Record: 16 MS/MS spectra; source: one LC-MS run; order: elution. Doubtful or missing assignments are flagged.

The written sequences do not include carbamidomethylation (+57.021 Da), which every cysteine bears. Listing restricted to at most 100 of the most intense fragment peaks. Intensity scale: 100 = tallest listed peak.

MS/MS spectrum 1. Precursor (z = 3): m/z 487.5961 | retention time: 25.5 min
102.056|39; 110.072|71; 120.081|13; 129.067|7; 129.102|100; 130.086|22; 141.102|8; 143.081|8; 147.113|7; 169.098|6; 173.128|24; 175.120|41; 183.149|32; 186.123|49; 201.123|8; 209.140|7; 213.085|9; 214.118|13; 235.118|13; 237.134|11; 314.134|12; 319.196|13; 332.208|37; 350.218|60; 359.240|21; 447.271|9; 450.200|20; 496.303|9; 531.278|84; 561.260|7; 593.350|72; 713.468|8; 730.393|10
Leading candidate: HVIPPGESLPDTAK (almost certain)
Precursor mass error: -0.4 ppm
Annotated peaks: 102.056 imm. E; 110.072 imm. H; 129.102 y1-H2O; 130.086 y1-NH3; 147.113 y1; 201.123 y2-NH3; 209.140 a2; 237.134 b2; 314.134 internal-PDT; 319.196 y3; 332.208 b3-H2O; 350.218 b3; 447.271 b4; 531.278 y5; 730.393 b7

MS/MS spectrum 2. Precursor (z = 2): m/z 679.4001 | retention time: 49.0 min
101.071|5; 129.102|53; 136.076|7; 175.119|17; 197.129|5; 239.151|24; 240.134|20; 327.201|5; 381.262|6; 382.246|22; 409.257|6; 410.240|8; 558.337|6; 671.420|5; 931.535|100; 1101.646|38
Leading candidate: QKGLPYLLQAAR (highly likely)
Precursor mass error: -1.6 ppm
Annotated peaks: 101.071 a1; 136.076 imm. Y; 175.119 y1; 239.151 b2-H2O; 240.134 b2-NH3; 409.257 b4-H2O; 410.240 b4-NH3; 558.337 y5; 671.420 y6; 931.535 y8; 1101.646 y10

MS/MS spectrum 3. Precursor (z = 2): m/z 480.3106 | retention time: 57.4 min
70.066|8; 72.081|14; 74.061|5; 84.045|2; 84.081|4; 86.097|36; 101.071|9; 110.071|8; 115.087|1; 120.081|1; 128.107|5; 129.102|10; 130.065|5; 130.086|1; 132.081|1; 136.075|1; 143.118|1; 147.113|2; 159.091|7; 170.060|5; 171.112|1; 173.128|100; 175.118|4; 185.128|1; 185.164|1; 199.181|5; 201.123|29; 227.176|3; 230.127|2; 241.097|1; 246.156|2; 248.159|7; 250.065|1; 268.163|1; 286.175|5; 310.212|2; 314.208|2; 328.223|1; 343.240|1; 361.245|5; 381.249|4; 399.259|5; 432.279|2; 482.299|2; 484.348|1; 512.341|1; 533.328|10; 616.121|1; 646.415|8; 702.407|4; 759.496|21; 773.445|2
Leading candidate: TVLLTALTK (almost certain)
Precursor mass error: +0.4 ppm
Annotated peaks: 72.081 imm. V; 74.061 a1; 84.081 imm. K-NH3; 86.097 imm. L/I; 129.102 y1-H2O; 130.086 y1-NH3; 147.113 y1; 173.128 a2; 185.128 internal-AL; 199.181 internal-LL-CO; 201.123 b2; 227.176 internal-LL; 248.159 y2; 268.163 internal-LTA-H2O; 286.175 internal-LTA; 310.212 internal-LLT-H2O; 314.208 b3; 328.223 internal-LLT; 343.240 y3-H2O; 361.245 y3; 399.259 internal-LLTA; 432.279 y4; 533.328 y5; 646.415 y6; 759.496 y7

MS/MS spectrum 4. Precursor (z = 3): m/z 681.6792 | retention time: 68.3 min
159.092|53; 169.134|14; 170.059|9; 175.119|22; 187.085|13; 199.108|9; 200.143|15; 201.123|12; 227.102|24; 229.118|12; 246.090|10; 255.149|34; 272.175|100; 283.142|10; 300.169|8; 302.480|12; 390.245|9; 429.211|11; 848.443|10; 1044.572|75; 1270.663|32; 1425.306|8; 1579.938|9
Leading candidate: WIEVMNPEPVELTDKSR (highly likely)
Precursor mass error: +0.7 ppm
Annotated peaks: 159.092 imm. W; 175.119 y1; 199.108 internal-PE-CO; 201.123 internal-EV-CO; 227.102 internal-PE; 229.118 internal-EV; 246.090 internal-MN; 272.175 a2; 300.169 b2; 390.245 y3; 429.211 b3; 848.443 y7; 1044.572 y9; 1270.663 y11

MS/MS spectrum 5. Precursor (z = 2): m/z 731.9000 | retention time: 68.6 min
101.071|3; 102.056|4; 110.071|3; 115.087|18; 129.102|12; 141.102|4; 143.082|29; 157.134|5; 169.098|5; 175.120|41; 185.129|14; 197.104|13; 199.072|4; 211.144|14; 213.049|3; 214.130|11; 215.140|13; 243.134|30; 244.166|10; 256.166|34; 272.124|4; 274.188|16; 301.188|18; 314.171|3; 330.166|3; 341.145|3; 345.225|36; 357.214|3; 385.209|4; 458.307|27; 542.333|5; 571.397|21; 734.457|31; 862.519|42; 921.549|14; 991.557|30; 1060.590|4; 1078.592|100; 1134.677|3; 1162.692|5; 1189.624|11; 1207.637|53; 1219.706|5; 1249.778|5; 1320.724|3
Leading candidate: AALESEQYLLAVR (almost certain)
Precursor mass error: +1.8 ppm
Annotated peaks: 101.071 imm. Q; 102.056 imm. E; 115.087 a2; 143.082 b2; 157.134 internal-AL-CO; 175.120 y1; 185.129 internal-AL; 215.140 internal-LE-CO; 243.134 internal-LE; 256.166 b3; 274.188 y2; 314.171 internal-ALE; 330.166 internal-LES; 345.225 y3; 357.214 a4; 385.209 b4; 458.307 y4; 571.397 y5; 734.457 y6; 862.519 y7; 991.557 y8; 1060.590 y9-H2O; 1078.592 y9; 1189.624 b11; 1207.637 y10; 1320.724 y11

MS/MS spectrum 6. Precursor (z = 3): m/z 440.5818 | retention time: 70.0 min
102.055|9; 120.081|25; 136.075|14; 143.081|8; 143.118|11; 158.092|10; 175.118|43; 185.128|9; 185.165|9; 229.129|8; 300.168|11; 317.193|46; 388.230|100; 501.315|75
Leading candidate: FGITTEAVIAAAR (highly likely)
Precursor mass error: -0.7 ppm
Annotated peaks: 102.055 imm. E; 120.081 imm. F; 143.081 internal-AA; 158.092 y1-NH3; 175.118 y1; 185.128 internal-IA; 229.129 y2-NH3; 300.168 b3-H2O; 317.193 y3; 388.230 y4; 501.315 y5

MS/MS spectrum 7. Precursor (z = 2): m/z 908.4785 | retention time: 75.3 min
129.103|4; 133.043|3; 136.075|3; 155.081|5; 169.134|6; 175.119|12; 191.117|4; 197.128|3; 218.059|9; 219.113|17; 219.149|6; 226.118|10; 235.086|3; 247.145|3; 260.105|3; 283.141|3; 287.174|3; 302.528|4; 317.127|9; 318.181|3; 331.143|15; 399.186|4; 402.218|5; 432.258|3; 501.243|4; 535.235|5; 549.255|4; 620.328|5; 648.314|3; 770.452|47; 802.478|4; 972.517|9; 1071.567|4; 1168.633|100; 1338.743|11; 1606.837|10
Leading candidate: AFVCGLPVSDPAAVSVAR (almost certain)
Precursor mass error: +4.2 ppm
Annotated peaks: 133.043 imm. C(cam); 169.134 internal-PV-CO; 175.119 y1; 191.117 a2; 197.128 internal-PV; 218.059 internal-CG; 219.113 b2; 219.149 internal-FV-CO; 247.145 internal-FV; 260.105 internal-VC; 317.127 internal-VCG; 318.181 b3; 331.143 internal-CGL; 399.186 internal-PVSD; 432.258 y4; 535.235 b5; 648.314 b6; 770.452 y8; 972.517 y10; 1168.633 y12; 1338.743 y14

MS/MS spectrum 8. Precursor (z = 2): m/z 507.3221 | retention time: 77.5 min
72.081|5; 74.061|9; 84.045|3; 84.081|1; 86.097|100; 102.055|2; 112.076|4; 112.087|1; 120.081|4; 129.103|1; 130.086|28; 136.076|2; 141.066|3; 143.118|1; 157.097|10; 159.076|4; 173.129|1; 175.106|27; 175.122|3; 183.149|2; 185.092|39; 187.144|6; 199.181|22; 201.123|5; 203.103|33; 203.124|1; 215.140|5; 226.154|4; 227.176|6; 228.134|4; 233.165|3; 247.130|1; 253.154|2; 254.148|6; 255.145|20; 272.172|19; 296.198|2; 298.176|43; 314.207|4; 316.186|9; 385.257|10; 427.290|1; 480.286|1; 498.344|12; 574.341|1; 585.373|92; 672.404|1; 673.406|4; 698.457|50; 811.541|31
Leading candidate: TTLISLIPR (almost certain)
Precursor mass error: +1.5 ppm
Annotated peaks: 74.061 a1; 86.097 imm. L/I; 112.087 imm. R-NH3; 173.129 internal-IS-CO; 175.106 a2; 185.092 b2-H2O; 187.144 internal-TL-CO; 199.181 internal-LI-CO; 201.123 internal-IS; 203.103 b2; 215.140 internal-TL; 227.176 internal-LI; 255.145 y2-NH3; 272.172 y2; 296.198 internal-LIS-H2O; 298.176 b3-H2O; 314.207 internal-LIS; 316.186 b3; 385.257 y3; 427.290 internal-LISL; 498.344 y4; 585.373 y5; 698.457 y6; 811.541 y7

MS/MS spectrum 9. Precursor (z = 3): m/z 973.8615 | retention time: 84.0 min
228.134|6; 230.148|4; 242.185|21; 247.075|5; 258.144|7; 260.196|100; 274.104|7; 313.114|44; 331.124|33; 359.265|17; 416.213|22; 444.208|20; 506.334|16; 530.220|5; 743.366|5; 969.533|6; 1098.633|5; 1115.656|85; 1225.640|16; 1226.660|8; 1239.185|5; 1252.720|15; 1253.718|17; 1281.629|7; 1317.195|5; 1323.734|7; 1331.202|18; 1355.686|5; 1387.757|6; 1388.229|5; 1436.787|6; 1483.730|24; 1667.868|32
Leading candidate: DASGIAQVVIRDEEIAHPLRNEFVLK (highly likely)
Precursor mass error: +0.4 ppm
Annotated peaks: 228.134 internal-QV; 242.185 y2-H2O; 258.144 internal-SGI; 260.196 y2; 274.104 b3; 313.114 b4-H2O; 331.124 b4; 359.265 y3; 416.213 a5; 444.208 b5; 506.334 y4; 530.220 internal-RDEE; 1098.633 y9-NH3; 1115.656 y9; 1225.640 b12; 1252.720 y10; 1253.718 y10 isotope; 1483.730 b14; 1667.868 b16

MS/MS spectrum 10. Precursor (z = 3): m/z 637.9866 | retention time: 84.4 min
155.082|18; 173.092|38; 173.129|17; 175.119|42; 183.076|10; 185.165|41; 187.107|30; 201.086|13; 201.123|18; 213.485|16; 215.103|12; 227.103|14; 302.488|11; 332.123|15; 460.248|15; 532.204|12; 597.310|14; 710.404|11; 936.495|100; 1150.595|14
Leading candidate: EAFDSLVDVPEIHGLDR (highly likely)
Precursor mass error: +0.3 ppm
Annotated peaks: 173.092 a2; 173.129 internal-SL-CO; 175.119 y1; 183.076 b2-H2O; 187.107 internal-VD-CO; 201.086 b2; 201.123 internal-SL; 215.103 internal-VD; 227.103 internal-PE; 460.248 y4; 532.204 b5-H2O; 597.310 y5; 710.404 y6; 936.495 y8; 1150.595 y10

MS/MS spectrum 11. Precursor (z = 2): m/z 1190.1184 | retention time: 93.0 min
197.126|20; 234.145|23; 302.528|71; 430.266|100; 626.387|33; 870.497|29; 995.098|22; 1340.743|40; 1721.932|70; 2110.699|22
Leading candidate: LDVSDEPANVEEIVATAPVPVSK (about even)
Annotated peaks: 234.145 y2; 430.266 y4; 626.387 y6

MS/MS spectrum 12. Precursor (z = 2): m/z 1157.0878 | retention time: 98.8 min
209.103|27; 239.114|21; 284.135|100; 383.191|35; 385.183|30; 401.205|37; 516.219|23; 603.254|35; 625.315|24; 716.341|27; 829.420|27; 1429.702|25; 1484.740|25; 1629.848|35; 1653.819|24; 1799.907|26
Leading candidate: GELTLEQLDEKLDLLSMTHAG (highly likely)
Precursor mass error: +1.8 ppm
Annotated peaks: 209.103 internal-HA; 239.114 internal-TH; 284.135 y3; 383.191 b4-H2O; 385.183 y4; 401.205 b4; 516.219 y5; 603.254 y6; 625.315 b6-H2O; 716.341 y7; 829.420 y8; 1429.702 y13; 1484.740 b13; 1653.819 y15-NH3; 1799.907 y16

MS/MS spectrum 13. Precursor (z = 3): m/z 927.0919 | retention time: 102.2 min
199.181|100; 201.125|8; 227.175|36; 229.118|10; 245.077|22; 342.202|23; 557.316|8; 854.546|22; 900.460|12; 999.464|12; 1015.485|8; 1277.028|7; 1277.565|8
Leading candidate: LLDECADCDLLAFIDDDEVPRER (about even)
Annotated peaks: 199.181 a2; 201.125 internal-LD-CO; 227.175 b2; 229.118 internal-LD; 245.077 internal-DE; 342.202 b3; 557.316 y4; 900.460 y7; 1015.485 y8; 1277.028 y21(2+)

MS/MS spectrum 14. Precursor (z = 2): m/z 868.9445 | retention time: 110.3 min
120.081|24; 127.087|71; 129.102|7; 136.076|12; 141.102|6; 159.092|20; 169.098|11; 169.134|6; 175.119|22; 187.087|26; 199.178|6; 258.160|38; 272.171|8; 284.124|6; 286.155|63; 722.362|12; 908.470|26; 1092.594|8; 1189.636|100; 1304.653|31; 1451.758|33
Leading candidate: VWFDPALSVTYWPR (almost certain)
Precursor mass error: +1.3 ppm
Annotated peaks: 120.081 imm. F; 136.076 imm. Y; 141.102 internal-PA-CO; 159.092 imm. W; 169.098 internal-PA; 175.119 y1; 258.160 a2; 272.171 y2; 284.124 internal-DPA; 286.155 b2; 722.362 y5; 908.470 y7; 1092.594 y9; 1189.636 y10; 1304.653 y11

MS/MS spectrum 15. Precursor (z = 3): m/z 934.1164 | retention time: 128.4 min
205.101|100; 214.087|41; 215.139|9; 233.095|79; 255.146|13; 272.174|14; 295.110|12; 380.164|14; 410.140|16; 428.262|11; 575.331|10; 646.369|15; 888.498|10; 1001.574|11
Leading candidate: TMFM(+15.99)DLETLEWRDDILEAFGVPR (highly likely)
Precursor mass error: +0.9 ppm
Annotated peaks: 205.101 a2; 215.139 internal-TL; 233.095 b2; 255.146 y2-NH3; 272.174 y2; 295.110 internal-FM(+15.99); 380.164 b3; 410.140 internal-FM(+15.99)D; 428.262 y4; 575.331 y5; 646.369 y6; 888.498 y8; 1001.574 y9

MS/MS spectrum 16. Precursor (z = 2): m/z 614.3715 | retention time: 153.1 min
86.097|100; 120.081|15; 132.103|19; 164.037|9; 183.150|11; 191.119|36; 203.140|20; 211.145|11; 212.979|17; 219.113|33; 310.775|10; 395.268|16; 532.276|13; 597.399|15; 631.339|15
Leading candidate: AFAELVPLLAAL (highly likely)
Precursor mass error: +0.8 ppm
Annotated peaks: 86.097 imm. L/I; 120.081 imm. F; 132.103 y1; 183.150 internal-PL-CO; 191.119 a2; 203.140 y2; 211.145 internal-PL; 219.113 b2; 395.268 internal-PLLA; 532.276 b5; 597.399 y6; 631.339 b6

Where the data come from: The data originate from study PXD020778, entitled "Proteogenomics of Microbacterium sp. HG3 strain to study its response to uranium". The sample under study is from Microbacterium sp. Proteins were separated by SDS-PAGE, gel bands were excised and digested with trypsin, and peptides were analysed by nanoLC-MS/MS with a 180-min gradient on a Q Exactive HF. Conditions of this sample: strain: HG3. Protein cleavage by trypsin. Acquisition was done on Q Exactive HF.